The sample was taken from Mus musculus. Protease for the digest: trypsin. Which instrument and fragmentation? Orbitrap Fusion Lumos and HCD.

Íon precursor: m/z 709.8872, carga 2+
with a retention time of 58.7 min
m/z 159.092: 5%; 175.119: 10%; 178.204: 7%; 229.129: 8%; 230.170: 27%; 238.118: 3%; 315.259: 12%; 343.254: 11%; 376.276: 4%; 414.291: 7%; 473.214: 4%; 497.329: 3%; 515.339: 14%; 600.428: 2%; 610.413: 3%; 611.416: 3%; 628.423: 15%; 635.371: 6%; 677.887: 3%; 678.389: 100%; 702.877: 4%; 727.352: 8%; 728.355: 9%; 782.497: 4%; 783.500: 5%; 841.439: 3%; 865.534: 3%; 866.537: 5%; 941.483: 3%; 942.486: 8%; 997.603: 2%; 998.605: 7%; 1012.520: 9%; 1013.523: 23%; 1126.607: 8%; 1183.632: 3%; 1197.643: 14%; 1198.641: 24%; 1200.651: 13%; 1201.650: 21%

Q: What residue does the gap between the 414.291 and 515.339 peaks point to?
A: The peaks are 101.048 apart, matching threonine (T) with residue mass 101.048.

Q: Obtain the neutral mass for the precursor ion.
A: The neutral mass is 1417.760 Da, from (m/z − 1.00728) × 2.

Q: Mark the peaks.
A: imm W = 159.092, y1 = 175.119, whole tag = 230.170, a1 = 315.259, b1 = 343.254, b2 = 414.291, y3-NH3 = 473.214, b3-H2O = 497.329, b3 = 515.339, a4 = 600.428, b4-H2O = 610.413, b4 = 628.423, parent-CH4SO 2+ = 677.887, y6-CH4SO = 727.352, b6 = 782.497, b7-CH4SO = 865.534, y8-CH4SO = 941.483, y9-CH4SO = 1012.520

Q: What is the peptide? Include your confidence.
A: [+229.1629]-IATLPGM[+15.9949]WER (secure)

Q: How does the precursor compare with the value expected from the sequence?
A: With a calculated m/z of 709.8868, the error comes to +0.6 ppm.

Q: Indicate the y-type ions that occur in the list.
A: y1.